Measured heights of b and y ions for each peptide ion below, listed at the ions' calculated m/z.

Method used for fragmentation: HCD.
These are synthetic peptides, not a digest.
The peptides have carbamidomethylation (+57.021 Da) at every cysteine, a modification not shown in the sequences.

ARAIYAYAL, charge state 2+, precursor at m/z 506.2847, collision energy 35
* 132.102:40 <y1>
* 203.139:28 <y2>
* 228.146:1 <b2>
* 299.183:2 <b3>
* 323.687:2 <b6 2+>
* 366.202:1 <y3>
* 412.267:5 <b4>
* 575.330:17 <b5>
* 646.367:100 <b6>
* 809.430:78 <b7>
* 880.468:24 <b8>

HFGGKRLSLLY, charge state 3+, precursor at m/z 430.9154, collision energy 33
* 182.081:100 <y1>
* 285.135:65 <b2>
* 295.165:9 <y2>
* 342.190:3 <b6 2+>
* 398.732:4 <b7 2+>
* 442.248:28 <b8 2+>
* 498.791:61 <b9 2+>
* 555.333:21 <b10 2+>
* 883.490:5 <b8>
* 996.574:8 <b9>

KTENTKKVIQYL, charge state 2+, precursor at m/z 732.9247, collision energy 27
* 132.102:7 <y1>
* 230.150:4 <b2>
* 295.165:22 <y2>
* 359.193:6 <b3>
* 423.224:13 <y3>
* 465.274:3 <b8 2+>
* 473.235:3 <b4>
* 521.816:9 <b9 2+>
* 536.308:5 <y4>
* 574.283:4 <b5>
* 585.846:77 <b10 2+>
* 618.353:11 <y10 2+>
* 667.377:100 <b11 2+>
* 668.877:32 <y11 2+>
* 702.378:13 <b6>
* 763.471:8 <y6>
* 830.473:7 <b7>
* 891.566:5 <y7>
* 929.541:15 <b8>
* 992.614:4 <y8>
* 1042.625:34 <b9>
* 1106.657:7 <y9>
* 1170.684:13 <b10>
* 1235.699:6 <y10>
* 1336.747:7 <y11>

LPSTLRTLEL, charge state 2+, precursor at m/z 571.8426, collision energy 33
* 132.102:11 <y1>
* 211.144:13 <b2>
* 261.145:3 <y2>
* 298.176:2 <b3>
* 374.229:1 <y3>
* 385.232:6 <b7 2+>
* 399.224:2 <b4>
* 441.774:1 <b8 2+>
* 466.774:1 <y8 2+>
* 475.276:1 <y4>
* 506.295:11 <b9 2+>
* 512.308:1 <b5>
* 515.301:73 <y9 2+>
* 631.377:9 <y5>
* 668.409:1 <b6>
* 744.461:13 <y6>
* 769.457:11 <b7>
* 845.509:32 <y7>
* 882.541:5 <b8>
* 932.541:100 <y8>
* 1011.583:7 <b9>
* 1029.594:43 <y9>

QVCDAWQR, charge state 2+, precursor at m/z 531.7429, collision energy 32
* 175.119:43 <y1>
* 228.134:16 <b2>
* 303.178:26 <y2>
* 388.165:4 <b3>
* 418.179:21 <y6 2+>
* 489.257:45 <y3>
* 560.294:55 <y4>
* 675.321:69 <y5>
* 835.352:100 <y6>

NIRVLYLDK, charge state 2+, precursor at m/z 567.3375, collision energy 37
* 147.113:86 <y1>
* 228.134:10 <b2>
* 242.156:4 <b4 2+>
* 262.140:96 <y2>
* 298.698:4 <b5 2+>
* 375.224:20 <y3>
* 380.229:2 <b6 2+>
* 384.235:27 <b3>
* 453.774:1 <y7 2+>
* 483.304:23 <b4>
* 510.316:2 <y8 2+>
* 538.287:10 <y4>
* 596.388:72 <b5>
* 651.371:4 <y5>
* 750.440:3 <y6>
* 759.451:100 <b6>
* 872.535:27 <b7>
* 906.541:4 <y7>
* 987.562:53 <b8>
* 1019.625:1 <y8>